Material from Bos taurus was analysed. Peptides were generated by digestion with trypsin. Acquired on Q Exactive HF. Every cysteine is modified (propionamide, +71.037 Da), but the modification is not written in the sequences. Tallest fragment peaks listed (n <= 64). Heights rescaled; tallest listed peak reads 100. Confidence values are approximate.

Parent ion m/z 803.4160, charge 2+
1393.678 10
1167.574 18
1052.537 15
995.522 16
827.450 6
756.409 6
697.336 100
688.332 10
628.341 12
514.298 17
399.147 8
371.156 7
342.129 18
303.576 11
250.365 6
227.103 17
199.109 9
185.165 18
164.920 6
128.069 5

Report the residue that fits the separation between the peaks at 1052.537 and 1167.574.
They sit 115.037 apart, and that matches aspartate (D) (residue mass 115.027).

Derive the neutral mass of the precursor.
In daltons, 1604.817, from (m/z − 1.00728) × 2.

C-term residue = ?
K = lysine.

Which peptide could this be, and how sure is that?
VIPEDGPAAQNPGNVK
Confidence: 0.99

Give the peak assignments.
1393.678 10 y14
1167.574 18 y12
1052.537 15 y11
995.522 16 y10
827.450 6 y8
756.409 6 y7
697.336 100 y14²⁺
688.332 10 y14-H2O²⁺
628.341 12 y6
514.298 17 y5
399.147 8 ?
371.156 7 ?
342.129 18 internal-PED
303.576 11 ?
250.365 6 ?
227.103 17 internal-PE
199.109 9 internal-PE-CO
185.165 18 a2
164.920 6 ?
128.069 5 ?

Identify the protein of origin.
2-oxoglutarate dehydrogenase complex component E1 (OGDH, Q148N0), residues 884 to 899; it is shared, with other genes numbering 1.